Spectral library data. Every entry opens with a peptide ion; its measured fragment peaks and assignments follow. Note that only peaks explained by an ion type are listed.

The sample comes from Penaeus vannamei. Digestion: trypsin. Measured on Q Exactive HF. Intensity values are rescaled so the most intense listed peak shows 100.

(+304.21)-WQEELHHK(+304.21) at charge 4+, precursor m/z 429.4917
101.071	6	Q immonium
102.055	8	E immonium
110.071	40	H immonium
159.091	34	W immonium
294.691	9	y2++
305.209	28	intact tag
363.220	12	y3++
451.315	100	y1+
491.290	6	b1+
588.377	15	y2+
604.319	10	y7-NH3++
Probability: 95%

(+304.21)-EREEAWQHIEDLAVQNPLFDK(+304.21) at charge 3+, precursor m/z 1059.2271
110.072	49	H immonium
159.092	13	W immonium
434.256	8	b1+
451.316	69	y1+
495.224	10	int. HIED
566.347	21	y2+
617.312	30	b7++
685.841	69	b8++
713.420	19	y3+
742.383	26	b9++
806.906	22	b10++
855.900	9	b11-NH3++
864.419	100	b11++
919.479	9	b5+
920.961	38	b12++
923.553	44	y5+
956.480	45	b13++
1006.011	13	b14++
1037.598	19	y6+
1070.045	10	b15++
1127.073	14	b16++
1148.631	10	y7-NH3+
1165.653	9	y7+
1233.617	27	b7+
1264.729	9	y8+
Probability: 99%

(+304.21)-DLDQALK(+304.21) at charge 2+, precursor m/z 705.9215
101.071	9	Q immonium
420.236	100	b1+
451.313	72	y1+
533.321	21	b2+
564.399	16	y2+
635.440	10	y3+
648.347	65	b3+
746.473	11	y4-NH3+
763.485	10	y4+
776.408	29	b4+
847.442	34	b5+
878.513	11	y5+
960.527	31	b6+
Probability: 98%

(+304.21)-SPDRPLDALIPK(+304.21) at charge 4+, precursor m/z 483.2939
274.688	92	y2++
305.209	33	intact tag
364.250	16	a1+
392.244	16	b1+
451.315	96	y1+
543.297	87	b7++
548.369	85	y2+
578.816	100	b8++
635.356	67	b9++
712.423	60	y10-H2O++
Probability: 99%

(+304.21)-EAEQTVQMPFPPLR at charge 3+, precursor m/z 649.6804
101.071	22	Q immonium
102.055	20	E immonium
104.053	17	M immonium
175.119	48	y1+
241.657	13	y4++
434.249	37	b1+
465.282	26	y4-NH3+
482.308	52	y4+
505.283	23	b2+
629.373	11	y5+
634.329	39	b3+
726.430	100	y6+
762.384	32	b4+
845.424	37	b5-H2O+
857.472	23	y7+
863.434	24	b5+
962.509	13	b6+
985.528	31	y8+
1090.577	15	b7+
Probability: 99%

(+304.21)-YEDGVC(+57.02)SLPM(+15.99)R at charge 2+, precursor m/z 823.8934
112.087	2	R-NH3 immonium
136.076	2	Y immonium
175.119	10	y1+
355.208	8	y3-CH4SO+
402.179	6	y3-NH3+
419.206	3	y3+
440.274	6	a1+
468.272	16	b1+
555.326	2	y5-CH4SO+
569.316	2	a2+
597.315	6	b2+
712.340	16	b3+
715.357	5	y6-CH4SO+
769.357	4	b4+
779.358	2	y6+
791.893	100	p-CH4SO++
814.426	2	y7-CH4SO+
840.435	2	a5+
868.434	6	b5+
871.446	25	y8-CH4SO+
935.443	5	y8+
986.474	8	y9-CH4SO+
1028.459	2	b6+
1050.477	2	y9+
1097.490	5	b7-H2O+
1115.510	17	b7+
1179.504	2	y10+
1200.588	2	a8+
1210.561	2	b8-H2O+
1228.573	5	b8+
Probability: 99%